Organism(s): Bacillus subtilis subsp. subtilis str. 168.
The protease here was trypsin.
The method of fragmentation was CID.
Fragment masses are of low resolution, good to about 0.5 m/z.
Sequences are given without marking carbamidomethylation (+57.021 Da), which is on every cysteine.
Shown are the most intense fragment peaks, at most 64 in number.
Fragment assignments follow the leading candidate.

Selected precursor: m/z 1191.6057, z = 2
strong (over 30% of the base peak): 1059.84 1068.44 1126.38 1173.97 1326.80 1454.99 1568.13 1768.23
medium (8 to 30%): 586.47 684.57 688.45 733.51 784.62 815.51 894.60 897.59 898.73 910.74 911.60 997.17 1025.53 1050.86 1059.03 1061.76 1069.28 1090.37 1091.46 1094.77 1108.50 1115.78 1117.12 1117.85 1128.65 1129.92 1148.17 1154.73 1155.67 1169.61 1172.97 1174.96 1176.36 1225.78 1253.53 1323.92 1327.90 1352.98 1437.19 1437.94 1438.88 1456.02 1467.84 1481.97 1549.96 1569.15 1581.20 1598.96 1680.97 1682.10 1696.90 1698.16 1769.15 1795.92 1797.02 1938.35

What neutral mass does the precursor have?
The neutral mass is 2381.197 Da, from (m/z − 1.00728) × 2.

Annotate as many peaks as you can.
784.62 is y7; 897.59 is y8; 1025.53 is y10; 1154.73 is y11; 1225.78 is y12; 1326.80 is y13; 1454.99 is y14; 1568.13 is y15; 1680.97 is y16; 1768.23 is y17; 1938.35 is y19; 1091.46 is y21^2; 815.51 is b8; 1598.96 is b16; 1126.38 is b22^2; 1437.94 is y14-NH3; 1549.96 is y15-H2O; 684.57 is b7-H2O; 910.74 is b9-H2O; 911.60 is b9-NH3; 1467.84 is b15-H2O; 1682.10 is b17-H2O; 898.73 is y8+i; 1155.67 is y11+i; 1327.90 is y13+i; 1438.88 is y14-NH3+i; 1456.02 is y14+i; 1569.15 is y15+i; 1769.15 is y17+i

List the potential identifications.
1. NSQDGISLIQTAEGALTETHAIL	near certain

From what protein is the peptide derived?
Flagellin (hag, P02968), residues 65 to 87.

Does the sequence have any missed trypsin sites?
Missed cleavages: none.

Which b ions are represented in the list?
b8, b16 and b22.